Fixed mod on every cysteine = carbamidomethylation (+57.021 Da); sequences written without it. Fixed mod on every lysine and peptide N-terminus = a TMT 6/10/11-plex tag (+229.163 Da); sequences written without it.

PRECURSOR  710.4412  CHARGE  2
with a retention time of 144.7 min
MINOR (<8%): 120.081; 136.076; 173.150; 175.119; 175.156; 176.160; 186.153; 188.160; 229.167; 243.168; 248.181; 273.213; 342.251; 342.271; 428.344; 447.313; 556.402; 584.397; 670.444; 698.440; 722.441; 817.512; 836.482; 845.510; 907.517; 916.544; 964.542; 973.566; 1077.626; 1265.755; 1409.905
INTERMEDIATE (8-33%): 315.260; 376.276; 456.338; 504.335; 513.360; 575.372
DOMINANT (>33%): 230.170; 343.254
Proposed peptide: LIGANFAGAK (99%)
Elemental formula: C60[13C]8H112N14[15N]2O16 | Monoisotopic mass: 1418.8651 Da | Precursor error: +1.9 ppm | Intensity explained: 87% | Backbone bonds with an ion: 9 of 9 | Protein: Apple domain-containing protein (EMIHUDRAFT_97208, R1B7V8) | Residues: 144-153 | Measured neutral mass: 1418.868 Da
Annotated peaks:
  120.081 Imm-F
  230.170 intact tag
  315.260 a1
  343.254 b1
  376.276 y1
  428.344 a2
  447.313 y2
  456.338 b2
  504.335 y3
  513.360 b3
  556.402 a4
  575.372 y4
  584.397 b4
  670.444 a5
  698.440 b5
  722.441 y5
  817.512 a6
  836.482 y6
  845.510 b6
  907.517 y7
  916.544 b7
  964.542 y8
  973.566 b8
  1077.626 y9

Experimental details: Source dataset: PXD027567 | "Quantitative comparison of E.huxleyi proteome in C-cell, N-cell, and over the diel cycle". The origin of the sample is Emiliania huxleyi. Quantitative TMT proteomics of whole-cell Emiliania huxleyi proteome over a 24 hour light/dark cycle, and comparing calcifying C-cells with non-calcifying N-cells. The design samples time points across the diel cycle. Digestion was done with trypsin. The fragmentation method was HCD, and the measurements were made on Q Exactive HF.